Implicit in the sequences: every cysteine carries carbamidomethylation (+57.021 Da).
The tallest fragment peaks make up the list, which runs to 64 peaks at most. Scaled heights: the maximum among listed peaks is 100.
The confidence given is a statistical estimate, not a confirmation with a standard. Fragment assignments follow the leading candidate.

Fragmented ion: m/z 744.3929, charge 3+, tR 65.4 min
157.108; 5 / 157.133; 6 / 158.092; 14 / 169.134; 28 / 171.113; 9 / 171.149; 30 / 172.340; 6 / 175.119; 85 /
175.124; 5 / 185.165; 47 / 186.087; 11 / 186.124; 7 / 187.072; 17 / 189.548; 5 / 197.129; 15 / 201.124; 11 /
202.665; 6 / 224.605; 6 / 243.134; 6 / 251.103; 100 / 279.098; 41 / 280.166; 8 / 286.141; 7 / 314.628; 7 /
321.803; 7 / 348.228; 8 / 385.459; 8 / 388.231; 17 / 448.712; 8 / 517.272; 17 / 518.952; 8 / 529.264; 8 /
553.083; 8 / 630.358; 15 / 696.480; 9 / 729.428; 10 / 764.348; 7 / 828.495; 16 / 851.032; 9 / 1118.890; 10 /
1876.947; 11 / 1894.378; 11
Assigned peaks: 175.119 is y1 +R | 388.231 is y3 +NV | 517.272 is y4 +E | 630.358 is y5 +L | 729.428 is y6 +V | 828.495 is y7 +V | 279.098 is b2 +DY | 157.108 is y1-H2O | 158.092 is y1-NH3 | 251.103 is a2 | 171.113 is internal GL | 186.087 is internal NA | 187.072 is internal GE | 243.134 is internal LE | 286.141 is internal LDG
Ranked matches:
1) DYLDGLELNAGELVVLENVR: 90%
Mods: none | Chemical formula: C98H159N25O34 | Mass error: +3.9 ppm | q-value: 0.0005 | Protein: Phosphoglycerate kinase (pgk, A0ABD4QZ19) | Position in protein: 94-113 | Organism: Vibrio anguillarum | Residues the ladder does not order: D1-Y2, L3-L13, N18-V19

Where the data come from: Species of origin: Vibrio anguillarum. Enzyme: trypsin. For these measurements the instrument was Q Exactive and fragmentation was done by HCD.